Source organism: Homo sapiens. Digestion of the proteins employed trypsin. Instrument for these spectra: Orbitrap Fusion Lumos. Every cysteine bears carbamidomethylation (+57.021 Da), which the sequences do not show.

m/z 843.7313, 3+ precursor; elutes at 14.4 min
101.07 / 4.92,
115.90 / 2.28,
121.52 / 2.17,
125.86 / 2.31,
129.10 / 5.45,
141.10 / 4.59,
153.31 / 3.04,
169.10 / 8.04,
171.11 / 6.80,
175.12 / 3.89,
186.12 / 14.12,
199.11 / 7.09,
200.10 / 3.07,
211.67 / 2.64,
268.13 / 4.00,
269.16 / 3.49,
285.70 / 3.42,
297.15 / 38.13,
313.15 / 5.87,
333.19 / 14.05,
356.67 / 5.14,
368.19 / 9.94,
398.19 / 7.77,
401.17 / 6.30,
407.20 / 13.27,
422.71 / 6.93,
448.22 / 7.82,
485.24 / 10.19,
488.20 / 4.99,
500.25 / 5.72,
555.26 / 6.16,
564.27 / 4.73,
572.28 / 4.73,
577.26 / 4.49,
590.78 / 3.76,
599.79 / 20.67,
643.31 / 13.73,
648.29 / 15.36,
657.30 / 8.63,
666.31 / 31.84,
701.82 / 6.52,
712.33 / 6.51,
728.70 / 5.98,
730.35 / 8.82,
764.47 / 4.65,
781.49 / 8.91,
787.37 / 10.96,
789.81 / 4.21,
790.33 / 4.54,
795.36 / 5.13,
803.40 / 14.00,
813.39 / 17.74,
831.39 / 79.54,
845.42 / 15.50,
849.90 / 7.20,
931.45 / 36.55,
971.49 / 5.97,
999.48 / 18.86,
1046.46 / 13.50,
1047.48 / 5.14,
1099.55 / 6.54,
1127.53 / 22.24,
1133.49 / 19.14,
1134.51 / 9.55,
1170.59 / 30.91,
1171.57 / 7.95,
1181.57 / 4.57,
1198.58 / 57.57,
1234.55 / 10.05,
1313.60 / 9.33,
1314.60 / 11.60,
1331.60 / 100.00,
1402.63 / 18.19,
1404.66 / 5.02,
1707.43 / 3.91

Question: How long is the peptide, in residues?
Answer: It has 26 residues.

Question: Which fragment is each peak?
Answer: 101.07 Imm-Q | 141.10 internal PA-CO | 169.10 internal PA | 171.11 internal VA | 175.12 y1 | 199.11 internal TP | 200.10 internal AQ | 297.15 internal PAQ | 313.15 b7-H2O(2+) | 333.19 y3 | 356.67 b8-H2O(2+) | 368.19 internal PAQA | 401.17 internal PTSD | 407.20 b9-H2O(2+) | 422.71 y8(2+) | 448.22 y4 | 485.24 b5 | 488.20 internal PTSDS | 500.25 b11(2+) | 555.26 b12-H2O(2+) | 564.27 b12(2+) | 572.28 b6 | 577.26 y5 | 590.78 b13-H2O(2+) | 599.79 b13(2+) | 643.31 b7 | 648.29 y6 | 657.30 y13-H2O(2+) | 666.31 y13(2+) | 701.82 y14(2+) | 712.33 b8-H2O | 730.35 b8 | 803.40 a9 | 813.39 b9-H2O | 831.39 b9 | 849.90 y17(2+) | 931.45 y9 | 971.49 a11 | 999.48 b11 | 1046.46 y10 | 1099.55 a12 | 1127.53 b12 | 1133.49 y11 | 1134.51 b24(2+) | 1170.59 a13 | 1181.57 b13-NH3 | 1198.58 b13 | 1234.55 y12 | 1313.60 y13-H2O | 1314.60 y13-NH3 | 1331.60 y13 | 1402.63 y14

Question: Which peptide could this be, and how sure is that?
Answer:
* RDAAASASTPAQAPTSDSPVAEDASR	99%

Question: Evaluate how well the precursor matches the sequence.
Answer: Error in ppm: -0.7 (calculated m/z 843.7319).